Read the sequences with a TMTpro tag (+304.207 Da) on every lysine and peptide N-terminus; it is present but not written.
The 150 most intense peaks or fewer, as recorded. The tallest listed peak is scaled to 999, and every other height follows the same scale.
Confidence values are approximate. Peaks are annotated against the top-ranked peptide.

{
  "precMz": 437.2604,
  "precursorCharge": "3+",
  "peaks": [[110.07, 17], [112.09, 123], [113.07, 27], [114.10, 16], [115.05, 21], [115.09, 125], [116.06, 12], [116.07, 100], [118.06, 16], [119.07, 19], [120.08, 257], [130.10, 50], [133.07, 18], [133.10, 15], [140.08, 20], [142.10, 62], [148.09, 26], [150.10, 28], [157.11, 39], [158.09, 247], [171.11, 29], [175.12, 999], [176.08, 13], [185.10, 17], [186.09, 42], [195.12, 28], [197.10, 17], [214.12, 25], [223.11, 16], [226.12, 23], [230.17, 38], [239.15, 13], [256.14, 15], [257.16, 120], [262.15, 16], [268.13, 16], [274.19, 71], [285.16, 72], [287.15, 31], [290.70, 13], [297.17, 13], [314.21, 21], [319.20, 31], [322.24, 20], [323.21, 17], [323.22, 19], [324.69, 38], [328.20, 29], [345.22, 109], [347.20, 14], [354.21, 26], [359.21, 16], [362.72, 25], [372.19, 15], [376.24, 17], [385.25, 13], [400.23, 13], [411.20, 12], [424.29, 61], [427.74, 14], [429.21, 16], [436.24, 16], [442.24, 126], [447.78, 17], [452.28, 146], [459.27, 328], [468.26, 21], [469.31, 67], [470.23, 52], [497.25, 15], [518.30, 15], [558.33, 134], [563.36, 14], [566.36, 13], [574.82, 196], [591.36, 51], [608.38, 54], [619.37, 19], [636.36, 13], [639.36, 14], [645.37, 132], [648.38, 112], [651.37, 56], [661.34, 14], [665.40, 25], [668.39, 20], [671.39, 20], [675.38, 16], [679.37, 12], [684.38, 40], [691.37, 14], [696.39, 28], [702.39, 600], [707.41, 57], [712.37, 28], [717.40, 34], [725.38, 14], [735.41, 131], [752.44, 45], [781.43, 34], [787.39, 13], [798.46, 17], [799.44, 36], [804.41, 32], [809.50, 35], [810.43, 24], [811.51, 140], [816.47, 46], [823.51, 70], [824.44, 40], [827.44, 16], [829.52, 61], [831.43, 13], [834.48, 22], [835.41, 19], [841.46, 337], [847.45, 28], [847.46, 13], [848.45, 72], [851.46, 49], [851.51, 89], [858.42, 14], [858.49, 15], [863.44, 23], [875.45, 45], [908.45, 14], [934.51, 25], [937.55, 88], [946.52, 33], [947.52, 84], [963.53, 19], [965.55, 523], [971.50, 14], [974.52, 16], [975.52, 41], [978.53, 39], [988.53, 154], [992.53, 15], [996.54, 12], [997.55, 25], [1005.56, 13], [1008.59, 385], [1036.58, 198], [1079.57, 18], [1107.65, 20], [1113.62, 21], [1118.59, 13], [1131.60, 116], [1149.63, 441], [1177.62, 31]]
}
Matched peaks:
112.09: imm R-NH3
120.08: imm F
157.11: y1-H2O
158.09: y1-NH3
171.11: int. AV
175.12: y1
186.09: int. NA
214.12: int. VN
257.16: y2-NH3
274.19: y2
285.16: int. VNA
324.69: b3-NH3^2
328.20: y3-NH3
345.22: y3
372.19: int. SVNA
400.23: int. RGSV
424.29: a1
442.24: y4-NH3
452.28: b1
459.27: y4
558.33: y5
591.36: b2-NH3
608.38: b2
645.37: y6
648.38: b3-NH3
665.40: b3
684.38: y7-H2O
702.39: y7
735.41: b4-NH3
752.44: b4
823.51: a5
834.48: b5-NH3
841.46: y8-NH3
851.51: b5
858.49: y8
937.55: a6
965.55: b6
1008.59: a7
1036.58: b7
Candidates, best first:
1. FRGSVNAVR [almost certain, 99%]
Modified residues: only the fixed ones
Elemental formula: C51[13C]7H97N17[15N]2O15
Monoisotopic mass: 1308.7587 Da
Error: +0.5 ppm
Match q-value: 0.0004
From protein: Mitochondrial import inner membrane translocase subunit Tim17-B (Timm17b, Q9Z0V7)
Location: 48-56

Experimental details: Source organism: Mus musculus. Recorded for this sample: strain: C57BL/6J; genotype: wild type; mixed in run: ages 6, 15, 24 and 30 months. The protein sample was treated with trypsin for digestion. Data were collected on Orbitrap Fusion Lumos.